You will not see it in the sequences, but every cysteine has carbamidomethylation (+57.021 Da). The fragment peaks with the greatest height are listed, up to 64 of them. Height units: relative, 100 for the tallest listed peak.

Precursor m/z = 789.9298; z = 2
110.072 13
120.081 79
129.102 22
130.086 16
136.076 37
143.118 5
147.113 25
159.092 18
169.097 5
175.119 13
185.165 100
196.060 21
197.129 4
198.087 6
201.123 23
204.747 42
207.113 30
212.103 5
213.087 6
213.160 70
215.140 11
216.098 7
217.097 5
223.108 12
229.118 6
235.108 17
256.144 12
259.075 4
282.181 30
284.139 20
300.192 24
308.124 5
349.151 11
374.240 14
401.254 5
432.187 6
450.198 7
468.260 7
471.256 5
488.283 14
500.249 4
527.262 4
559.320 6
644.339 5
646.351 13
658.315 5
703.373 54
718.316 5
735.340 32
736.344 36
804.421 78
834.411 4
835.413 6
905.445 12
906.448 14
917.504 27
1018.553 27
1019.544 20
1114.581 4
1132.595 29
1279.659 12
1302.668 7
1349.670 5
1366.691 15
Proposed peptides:
1. VLSFNTLTGSANNLK | firm, 99%
Modifications: none | Chemical formula: C69H115N19O23 | Precursor mass error: +2.4 ppm | Intensity explained: 67% | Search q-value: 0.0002 | Precursor neutral mass: 1577.845 Da
Matched peaks:
185.165,a2
120.081,imm F
804.421,y8
213.160,b2
703.373,y7
207.113,int. SF-CO
282.181,b3-H2O
1132.595,y11
1018.553,y10
917.504,y9
147.113,y1
300.192,b3
201.123,int. LS
129.102,y1-H2O
235.108,int. SF
130.086,y1-NH3
1366.691,y13
374.240,y3
488.283,y4
646.351,y6
1279.659,y12
349.151,int. SFN
215.140,int. TL
450.198,int. SFNT
216.098,int. NT
198.087,int. NT-H2O
559.320,y5
1349.670,y13-NH3
217.097,int. SF-H2O
471.256,y4-NH3
644.339,b6-H2O
1114.581,y11-H2O
197.129,int. TL-H2O

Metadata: Proteins were subjected to digestion with trypsin. Data were collected on Q Exactive.